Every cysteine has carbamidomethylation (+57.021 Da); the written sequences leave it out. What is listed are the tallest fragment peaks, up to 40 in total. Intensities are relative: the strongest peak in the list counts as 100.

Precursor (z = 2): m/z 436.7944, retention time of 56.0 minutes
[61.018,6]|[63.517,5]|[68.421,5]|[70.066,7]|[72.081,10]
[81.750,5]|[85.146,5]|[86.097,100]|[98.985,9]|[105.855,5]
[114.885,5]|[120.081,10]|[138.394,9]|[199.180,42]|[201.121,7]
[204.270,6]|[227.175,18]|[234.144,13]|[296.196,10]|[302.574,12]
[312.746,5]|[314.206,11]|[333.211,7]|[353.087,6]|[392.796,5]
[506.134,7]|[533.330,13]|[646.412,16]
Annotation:
m/z 234.144: y2
m/z 333.211: y3
m/z 533.330: y5
m/z 646.412: y6
m/z 227.175: b2
m/z 199.180: a2
m/z 201.121: internal LS
m/z 296.196: internal LLS-H2O
m/z 314.206: internal LLS
m/z 72.081: imm V
m/z 86.097: imm L/I
Proposed peptide: LLLSLVSK (very likely, 95%)
Modified residues: none; Formula: C41H77N9O11; Mass error: -0.0 ppm; Share of listed intensity explained: 69%; Protein match: Mannosyl-oligosaccharide glucosidase (ASPBRDRAFT_116955, A0A1L9UXF9); Organism: Aspergillus brasiliensis; Measured neutral mass: 871.574 Da; Residues the ladder does not order: S4-L5, S7-K8

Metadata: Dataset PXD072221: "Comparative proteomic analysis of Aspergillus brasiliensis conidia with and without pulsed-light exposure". The sample was sourced from Aspergillus brasiliensis CBS 101740. The sample: strain: CBS 101740; material: conidia; treatment: untreated control; dose: 0 J/cm2. Protease for the digest: trypsin. Note that the instrument was Q Exactive HF.